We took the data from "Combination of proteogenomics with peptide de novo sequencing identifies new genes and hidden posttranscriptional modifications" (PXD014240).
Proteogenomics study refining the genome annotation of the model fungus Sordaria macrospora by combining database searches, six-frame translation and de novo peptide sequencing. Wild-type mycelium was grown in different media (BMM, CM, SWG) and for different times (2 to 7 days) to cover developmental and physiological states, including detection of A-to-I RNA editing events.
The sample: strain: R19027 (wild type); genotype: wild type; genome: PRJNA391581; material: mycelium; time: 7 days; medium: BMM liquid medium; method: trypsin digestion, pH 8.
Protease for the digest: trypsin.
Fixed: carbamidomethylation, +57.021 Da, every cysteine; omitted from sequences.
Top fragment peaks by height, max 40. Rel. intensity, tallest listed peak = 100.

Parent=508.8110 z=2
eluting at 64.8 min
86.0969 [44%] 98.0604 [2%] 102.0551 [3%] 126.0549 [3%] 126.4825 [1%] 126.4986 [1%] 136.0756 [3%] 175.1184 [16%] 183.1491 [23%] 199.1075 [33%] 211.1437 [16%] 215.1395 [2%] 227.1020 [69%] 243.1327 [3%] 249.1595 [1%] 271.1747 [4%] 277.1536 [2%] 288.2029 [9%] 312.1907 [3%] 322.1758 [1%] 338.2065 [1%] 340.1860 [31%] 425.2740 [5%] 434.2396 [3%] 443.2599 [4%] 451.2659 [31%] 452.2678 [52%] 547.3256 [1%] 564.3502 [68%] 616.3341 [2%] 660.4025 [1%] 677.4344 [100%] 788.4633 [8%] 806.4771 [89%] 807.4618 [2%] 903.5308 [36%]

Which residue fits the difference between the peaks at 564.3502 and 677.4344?
The gap is 113.0842, which matches leucine or isoleucine (L/I), residue mass 113.0841.

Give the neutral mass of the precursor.
1015.607 Da = 2 × (m/z − 1.00728).

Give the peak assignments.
{"y1+": 175.1184, "y2+": 288.2029, "y3+": 451.2659, "y4+": 564.3502, "y5+": 677.4344, "y6+": 806.4771, "y7+": 903.5308, "y7++": 452.2678, "b2+": 211.1437, "b3+": 340.1860, "y2-NH3+": 271.1747, "y3-NH3+": 434.2396, "y4-NH3+": 547.3256, "y5-NH3+": 660.4025, "y6-H2O+": 788.4633, "y7-H2O++": 443.2599, "b3-H2O+": 322.1758, "a2+": 183.1491, "a3+": 312.1907, "internal PE-CO": 199.1075, "internal EI-CO": 215.1395, "internal PE": 227.1020, "internal EI": 243.1327, "internal LY-CO": 249.1595, "internal LY": 277.1536, "internal PEILY": 616.3341, "Imm-L/I": 86.0969, "Imm-E": 102.0551, "Imm-Y": 136.0756}

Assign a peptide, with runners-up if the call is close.
LPEILYLR
Estimated confidence: 0.99

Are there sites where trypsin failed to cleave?
None present.

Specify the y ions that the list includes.
y1, y2, y3, y4, y5, y6 and y7.